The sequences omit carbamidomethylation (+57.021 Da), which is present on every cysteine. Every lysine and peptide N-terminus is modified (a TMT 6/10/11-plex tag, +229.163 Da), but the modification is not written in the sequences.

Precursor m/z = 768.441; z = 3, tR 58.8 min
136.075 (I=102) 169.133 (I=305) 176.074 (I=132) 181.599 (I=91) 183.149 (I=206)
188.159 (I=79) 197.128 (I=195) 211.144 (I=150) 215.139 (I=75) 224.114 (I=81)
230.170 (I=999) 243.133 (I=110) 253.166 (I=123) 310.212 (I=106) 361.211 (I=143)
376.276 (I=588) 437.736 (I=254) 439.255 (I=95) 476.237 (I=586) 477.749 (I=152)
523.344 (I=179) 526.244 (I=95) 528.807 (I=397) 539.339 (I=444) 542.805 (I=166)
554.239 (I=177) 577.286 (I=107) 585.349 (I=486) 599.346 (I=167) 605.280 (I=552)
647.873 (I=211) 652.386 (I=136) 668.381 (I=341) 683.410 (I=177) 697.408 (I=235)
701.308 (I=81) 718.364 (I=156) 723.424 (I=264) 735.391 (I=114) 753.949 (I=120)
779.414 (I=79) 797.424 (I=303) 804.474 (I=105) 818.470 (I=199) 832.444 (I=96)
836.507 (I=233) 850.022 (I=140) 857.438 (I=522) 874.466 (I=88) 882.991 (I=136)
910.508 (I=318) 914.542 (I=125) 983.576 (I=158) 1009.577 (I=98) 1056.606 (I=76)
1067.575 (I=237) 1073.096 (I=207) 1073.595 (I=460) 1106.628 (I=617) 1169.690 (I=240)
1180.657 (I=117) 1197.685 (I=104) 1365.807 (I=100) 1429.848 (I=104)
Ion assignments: {"cleaved tag": 230.17, "y7": 1106.63, "y1": 376.28, "b2": 476.24, "b3": 605.28, "b5-17": 857.44, "y2": 539.34, "y3": 668.38, "y5": 910.51, "int. PV-28": 169.13, "y4": 797.42, "b5^2": 437.74, "a8": 1169.69, "b7-17": 1067.58, "b10^2": 697.41, "b9^2": 647.87, "int. PL-28": 183.15, "b12^2": 818.47, "int. PV": 197.13, "b8^2": 599.35, "b7^2": 542.81, "b4": 718.36, "b6-17^2": 477.75, "int. PL": 211.14, "b1": 361.21, "y12^2": 850.02, "b13^2": 882.99, "y13^2": 914.54, "b11^2": 753.95, "b8-17": 1180.66, "int. EL": 243.13, "a3": 577.29, "int. IPV": 310.21, "y10": 1429.85, "b8": 1197.69, "immonium Y": 136.08, "y6": 1009.58, "int. PVLE": 439.26, "b5": 874.47, "y4-18": 779.41, "int. EL-28": 215.14}
Candidate peptides: {"MDELRPLIPVLEEYK": "99%"}
Modified residues: only the fixed ones | Chemical formula: C100[13C]8H177N21[15N]2O29S | Monoisotopic mass: 2302.3012 Da | Intensity explained: 71% | Bonds covered: 13 of 14 | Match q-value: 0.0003 | Protein match: Noelin (Olfm1, Q62609)

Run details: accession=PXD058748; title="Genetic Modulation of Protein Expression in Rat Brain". The sample is from Rattus norvegicus. The sample: material: whole brain. The protein sample was treated with trypsin for digestion. Acquisition: HCD on Orbitrap Fusion.